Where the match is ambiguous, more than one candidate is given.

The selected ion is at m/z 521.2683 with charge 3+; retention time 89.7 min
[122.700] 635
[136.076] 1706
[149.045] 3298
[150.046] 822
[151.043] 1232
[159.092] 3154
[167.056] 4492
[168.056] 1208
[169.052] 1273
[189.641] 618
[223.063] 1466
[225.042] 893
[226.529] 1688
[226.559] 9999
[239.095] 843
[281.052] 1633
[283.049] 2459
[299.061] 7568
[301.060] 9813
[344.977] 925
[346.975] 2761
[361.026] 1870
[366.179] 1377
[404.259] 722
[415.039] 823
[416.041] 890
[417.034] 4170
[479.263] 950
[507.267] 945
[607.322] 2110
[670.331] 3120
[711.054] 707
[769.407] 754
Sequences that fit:
  HDLLQWVYQFGR [firm, 99%]
Formula: C74H104N20O18 | Error: -0.4 ppm | Matched intensity: 18% | Stretches of unproven order: H1-L3, Q9-R12
Fragment annotation: 159.092: W immonium, 670.331: y5+, 607.322: b5+, 136.076: Y immonium, 366.179: b3+, 479.263: b4+, 507.267: y4+, 769.407: y6+

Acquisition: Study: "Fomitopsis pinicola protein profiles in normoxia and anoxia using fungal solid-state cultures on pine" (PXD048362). The biological material was derived from Fomitopsis pinicola. Digestion enzyme: trypsin. Measured on Orbitrap Exploris 480.